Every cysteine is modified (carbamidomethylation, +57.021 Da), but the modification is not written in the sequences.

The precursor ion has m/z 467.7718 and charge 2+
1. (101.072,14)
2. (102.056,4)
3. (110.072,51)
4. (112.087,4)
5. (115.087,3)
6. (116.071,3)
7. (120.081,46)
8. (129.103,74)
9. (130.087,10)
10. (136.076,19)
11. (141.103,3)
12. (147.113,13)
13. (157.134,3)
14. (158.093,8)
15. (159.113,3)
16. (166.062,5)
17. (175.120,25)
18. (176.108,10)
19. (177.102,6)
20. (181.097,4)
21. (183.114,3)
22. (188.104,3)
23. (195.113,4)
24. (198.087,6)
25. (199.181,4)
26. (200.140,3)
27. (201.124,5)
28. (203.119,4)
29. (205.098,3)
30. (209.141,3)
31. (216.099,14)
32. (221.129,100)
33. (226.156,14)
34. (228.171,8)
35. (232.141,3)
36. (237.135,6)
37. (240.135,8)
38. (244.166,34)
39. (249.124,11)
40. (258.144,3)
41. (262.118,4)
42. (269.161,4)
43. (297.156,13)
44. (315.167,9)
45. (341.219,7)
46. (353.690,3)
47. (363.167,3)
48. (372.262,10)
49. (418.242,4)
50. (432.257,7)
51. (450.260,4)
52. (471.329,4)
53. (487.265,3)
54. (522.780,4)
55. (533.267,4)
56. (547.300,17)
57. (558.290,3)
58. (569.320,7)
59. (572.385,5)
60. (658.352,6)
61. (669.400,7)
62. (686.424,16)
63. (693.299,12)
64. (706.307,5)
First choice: TFNTVKPK
P(correct): 0.99
Modifications: none
Theoretical neutral mass: 933.5284 Da
Precursor error: +0.7 ppm
Intensity explained: 51%
Bonds covered: 6 of 7
Source protein: NADH dehydrogenase [ubiquinone] 1 alpha subcomplex subunit (nuo13.4, V5ILI8)
Protein positions: 197-204
Species: Neurospora crassa
Measured neutral mass: 933.529 Da
Residues the ladder does not order: T1-F2
Fragment assignments: 120.08 (imm F) | 129.10 (y1-H2O) | 130.09 (y1-NH3) | 147.11 (y1) | 221.13 (a2) | 226.16 (y2-H2O) | 244.17 (y2) | 249.12 (b2) | 297.16 (int NTV-H2O) | 315.17 (int NTV) | 363.17 (b3) | 372.26 (y3) | 471.33 (y4) | 669.40 (y6-NH3) | 686.42 (y6)

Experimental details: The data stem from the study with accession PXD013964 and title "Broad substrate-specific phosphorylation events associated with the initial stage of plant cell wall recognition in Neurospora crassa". Organism: Neurospora crassa. Sample details: strain: FGSC 2489; genotype: wild type; medium: Vogel's salts, pre-grown on 2% sucrose; treatment: D-xylose; dose: 2 mM; time: 2 minute. Enzymatic digestion was performed using trypsin. The peptides were measured on Q Exactive.